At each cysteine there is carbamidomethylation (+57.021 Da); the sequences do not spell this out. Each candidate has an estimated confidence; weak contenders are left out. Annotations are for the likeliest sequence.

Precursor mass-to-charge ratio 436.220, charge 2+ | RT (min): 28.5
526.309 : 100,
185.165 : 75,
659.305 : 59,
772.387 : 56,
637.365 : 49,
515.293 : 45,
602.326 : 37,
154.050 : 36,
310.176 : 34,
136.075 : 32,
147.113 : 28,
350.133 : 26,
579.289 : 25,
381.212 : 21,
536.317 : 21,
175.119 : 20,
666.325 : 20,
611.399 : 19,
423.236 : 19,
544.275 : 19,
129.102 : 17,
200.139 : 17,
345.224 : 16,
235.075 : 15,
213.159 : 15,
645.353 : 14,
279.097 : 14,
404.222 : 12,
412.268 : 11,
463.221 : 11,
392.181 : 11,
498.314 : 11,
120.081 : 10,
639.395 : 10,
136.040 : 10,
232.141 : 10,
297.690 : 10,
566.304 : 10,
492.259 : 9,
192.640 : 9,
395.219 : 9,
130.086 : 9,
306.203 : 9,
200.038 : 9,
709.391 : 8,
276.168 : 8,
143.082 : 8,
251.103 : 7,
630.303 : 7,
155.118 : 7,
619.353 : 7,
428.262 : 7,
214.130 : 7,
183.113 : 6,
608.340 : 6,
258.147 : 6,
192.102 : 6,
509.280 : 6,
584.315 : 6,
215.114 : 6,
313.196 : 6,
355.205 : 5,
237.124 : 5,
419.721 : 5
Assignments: 120.081 immonium F, 175.119 y1, 235.075 b2, 276.168 y2, 404.222 prec-64^2, 423.236 y3, 536.317 y4, 619.353 y5-18, 637.365 y5
Putative IDs:
#1 SM[Oxidation]TLFTR | high, 99%
PTMs: oxidation on M2
Source protein: Thymocyte nuclear protein 1 (Thyn1, Q91YJ3)
Residues: 195-201
Measured neutral mass: 870.425 Da
Residues whose order the peaks leave open: S1-M2

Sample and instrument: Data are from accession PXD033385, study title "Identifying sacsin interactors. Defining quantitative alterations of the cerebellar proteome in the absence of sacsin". Organisms in this study: Homo sapiens and Mus musculus. The sample: strain: C57BL/6; material: cerebellum; genotype: Sacs knockout; extract: whole tissue lysate (8 M urea); method: Orbitrap Exploris 480. Peptides were produced with trypsin as the protease. Precursor fragmentation: HCD.